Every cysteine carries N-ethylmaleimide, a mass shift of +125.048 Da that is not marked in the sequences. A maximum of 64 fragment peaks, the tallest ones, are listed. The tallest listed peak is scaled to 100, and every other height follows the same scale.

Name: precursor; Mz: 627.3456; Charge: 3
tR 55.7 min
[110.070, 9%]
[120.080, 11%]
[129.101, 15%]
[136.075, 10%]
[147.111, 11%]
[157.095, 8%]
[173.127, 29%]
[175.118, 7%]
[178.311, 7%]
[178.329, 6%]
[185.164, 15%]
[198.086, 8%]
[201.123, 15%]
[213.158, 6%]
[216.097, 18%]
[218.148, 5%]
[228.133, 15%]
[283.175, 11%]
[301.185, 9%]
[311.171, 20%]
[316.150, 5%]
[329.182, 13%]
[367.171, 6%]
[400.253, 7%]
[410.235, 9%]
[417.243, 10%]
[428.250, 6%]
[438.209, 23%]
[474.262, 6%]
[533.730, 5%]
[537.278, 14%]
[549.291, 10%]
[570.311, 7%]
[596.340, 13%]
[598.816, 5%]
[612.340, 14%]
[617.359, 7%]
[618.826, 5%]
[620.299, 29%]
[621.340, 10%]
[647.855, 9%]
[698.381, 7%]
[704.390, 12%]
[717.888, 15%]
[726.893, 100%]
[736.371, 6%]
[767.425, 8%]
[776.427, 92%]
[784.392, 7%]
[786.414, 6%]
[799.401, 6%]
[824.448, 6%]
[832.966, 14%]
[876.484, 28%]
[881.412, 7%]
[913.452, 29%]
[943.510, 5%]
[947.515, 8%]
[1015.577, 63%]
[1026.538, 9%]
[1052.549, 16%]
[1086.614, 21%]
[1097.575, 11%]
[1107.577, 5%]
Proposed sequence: GASLVGTAHAPTLSSIAQAK (99%)
Modified residues: none; Formula: C81H138N24O27; Theoretical neutral mass: 1879.0163 Da; Bonds covered: 14 of 19; Order not fixed by the main ion series: G1-A2, P11-L13, S15-I16, A17-Q18
Fragment assignments:
726.893 y15²⁺
776.427 y16²⁺
1015.577 y10
876.484 y18²⁺
1086.614 y11
311.171 b4-H2O
216.097 b3
201.123 y2-NH3
717.888 y15-H2O²⁺
129.101 y1-H2O
185.164 LV-CO internal
832.966 y17²⁺
612.340 y12²⁺
329.182 b4
704.390 y7
147.111 y1
417.243 y4
621.340 parent-H2O³⁺
110.070 imm. H
410.235 b5-H2O
301.185 a4
647.855 y13²⁺
157.095 VG internal
767.425 y16-H2O²⁺
198.086 b3-H2O
617.359 y6
400.253 a5
698.381 y14²⁺
213.158 LV internal
428.250 b5
367.171 GTAH internal
824.448 y17-NH3²⁺
218.148 y2

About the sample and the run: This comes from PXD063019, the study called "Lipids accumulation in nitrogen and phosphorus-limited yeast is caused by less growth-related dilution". Species listed for the study: Yarrowia lipolytica and Rhodotorula toruloides. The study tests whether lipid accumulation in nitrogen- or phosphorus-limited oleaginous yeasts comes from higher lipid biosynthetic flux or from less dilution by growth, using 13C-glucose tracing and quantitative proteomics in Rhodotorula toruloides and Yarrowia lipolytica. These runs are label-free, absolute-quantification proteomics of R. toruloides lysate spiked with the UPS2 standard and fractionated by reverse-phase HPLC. Sample details: strain: IFO0880; material: cells; method: label-free data-dependent acquisition, Orbitrap Fusion Lumos. The proteins were cleaved with trypsin. Tandem mass spectra were obtained by HCD.